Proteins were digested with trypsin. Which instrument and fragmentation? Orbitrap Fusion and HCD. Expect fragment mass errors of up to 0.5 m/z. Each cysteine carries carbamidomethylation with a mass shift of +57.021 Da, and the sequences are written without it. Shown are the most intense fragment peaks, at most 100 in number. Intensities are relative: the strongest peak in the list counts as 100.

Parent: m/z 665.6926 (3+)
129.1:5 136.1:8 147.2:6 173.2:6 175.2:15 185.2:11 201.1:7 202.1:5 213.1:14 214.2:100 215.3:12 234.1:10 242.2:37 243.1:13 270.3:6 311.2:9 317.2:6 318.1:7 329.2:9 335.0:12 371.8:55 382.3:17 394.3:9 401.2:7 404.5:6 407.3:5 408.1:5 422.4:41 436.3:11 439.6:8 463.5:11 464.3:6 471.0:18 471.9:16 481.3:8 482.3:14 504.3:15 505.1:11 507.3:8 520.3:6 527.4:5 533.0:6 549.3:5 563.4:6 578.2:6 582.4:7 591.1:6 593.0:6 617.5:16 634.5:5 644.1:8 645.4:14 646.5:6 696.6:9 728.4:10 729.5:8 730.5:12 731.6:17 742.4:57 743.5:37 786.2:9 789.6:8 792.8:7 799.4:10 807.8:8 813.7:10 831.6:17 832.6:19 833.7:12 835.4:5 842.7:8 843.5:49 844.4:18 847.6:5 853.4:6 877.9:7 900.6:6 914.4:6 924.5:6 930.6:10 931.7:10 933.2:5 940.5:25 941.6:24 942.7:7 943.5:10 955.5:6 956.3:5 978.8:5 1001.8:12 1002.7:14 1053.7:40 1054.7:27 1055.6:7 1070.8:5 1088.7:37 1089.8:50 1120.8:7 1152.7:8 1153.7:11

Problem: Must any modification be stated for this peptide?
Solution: No reportable modification.

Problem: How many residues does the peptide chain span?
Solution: It contains 18 residues.

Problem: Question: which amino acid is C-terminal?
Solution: Lysine, written K.

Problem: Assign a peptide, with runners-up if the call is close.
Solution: VLVAHGFTDLVTPYFTSK
Assignment confidence: confident, 99%

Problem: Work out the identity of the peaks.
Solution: y1 (147.2); y2 (234.1); y4 (482.3); y5 (645.4); y6 (742.4); y6++ (371.8); y7 (843.5); y7++ (422.4); y15++ (842.7); b2 (213.1); b5 (520.3); b9 (940.5); b9++ (471.0); b10 (1053.7); b10++ (527.4); b11 (1152.7); y3-H2O (317.2); y8-H2O (924.5); a2 (185.2); imm(Y) (136.1); y5 13C (646.5); y7 13C (844.4); b10 13C (1054.7)